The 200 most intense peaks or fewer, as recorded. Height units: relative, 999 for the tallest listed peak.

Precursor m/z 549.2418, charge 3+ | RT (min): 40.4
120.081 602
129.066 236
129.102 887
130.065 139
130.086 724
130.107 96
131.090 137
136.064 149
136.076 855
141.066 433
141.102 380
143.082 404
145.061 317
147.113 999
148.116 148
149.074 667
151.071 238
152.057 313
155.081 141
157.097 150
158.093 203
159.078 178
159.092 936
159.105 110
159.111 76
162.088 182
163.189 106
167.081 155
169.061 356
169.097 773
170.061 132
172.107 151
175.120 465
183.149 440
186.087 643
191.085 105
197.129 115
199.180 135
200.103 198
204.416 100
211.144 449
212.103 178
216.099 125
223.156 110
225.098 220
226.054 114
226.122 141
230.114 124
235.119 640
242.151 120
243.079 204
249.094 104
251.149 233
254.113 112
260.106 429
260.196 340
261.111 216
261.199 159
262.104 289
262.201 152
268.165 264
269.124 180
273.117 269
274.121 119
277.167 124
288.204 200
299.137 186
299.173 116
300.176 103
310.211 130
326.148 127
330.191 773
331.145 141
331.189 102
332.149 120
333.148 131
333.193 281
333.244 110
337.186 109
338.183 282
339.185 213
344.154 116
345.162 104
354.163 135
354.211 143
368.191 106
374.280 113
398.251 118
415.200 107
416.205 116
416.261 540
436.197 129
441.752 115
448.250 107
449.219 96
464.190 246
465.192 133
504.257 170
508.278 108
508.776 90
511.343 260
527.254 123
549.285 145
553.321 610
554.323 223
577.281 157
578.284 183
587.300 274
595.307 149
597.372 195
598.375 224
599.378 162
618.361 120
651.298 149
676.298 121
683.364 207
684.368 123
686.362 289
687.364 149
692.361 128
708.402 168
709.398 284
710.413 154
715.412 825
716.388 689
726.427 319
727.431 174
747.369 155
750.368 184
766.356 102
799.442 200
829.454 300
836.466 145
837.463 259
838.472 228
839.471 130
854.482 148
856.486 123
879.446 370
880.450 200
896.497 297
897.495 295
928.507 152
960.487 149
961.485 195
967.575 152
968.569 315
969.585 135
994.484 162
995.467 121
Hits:
#1 ANTMSM[+15.9949]DYYHQIR	50%
#2 ANTM[+15.9949]SMDYYHQIR	50%
The doubt is over which residue is modified.
From protein: Bifunctional aspartokinase/homoserine dehydrogenase (thrA, B1VJ39) | Residues: 581-593 | Observed mass: 1644.704 Da
Explained peaks for the first candidate: 175.120 is y1; 288.204 is y2; 416.261 is y3; 553.321 is y4; 277.167 is y4++; 716.388 is y5; 879.446 is y6; 994.484 is y7; 186.087 is b2; 398.251 is y3-H2O; 169.061 is b2-NH3; 269.124 is b3-H2O; 158.093 is a2; 136.076 is immonium Y; 554.323 is y4 13C; 880.450 is y6 13C

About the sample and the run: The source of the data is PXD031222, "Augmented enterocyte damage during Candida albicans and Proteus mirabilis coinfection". Species listed for the study: Candida albicans and Proteus mirabilis HI4320. Sample conditions: strain: HI4320; medium: KBM cell culture medium; treatment: none (unconditioned medium); time: 5 h. Protease: trypsin. Spectrometer: Q Exactive HF.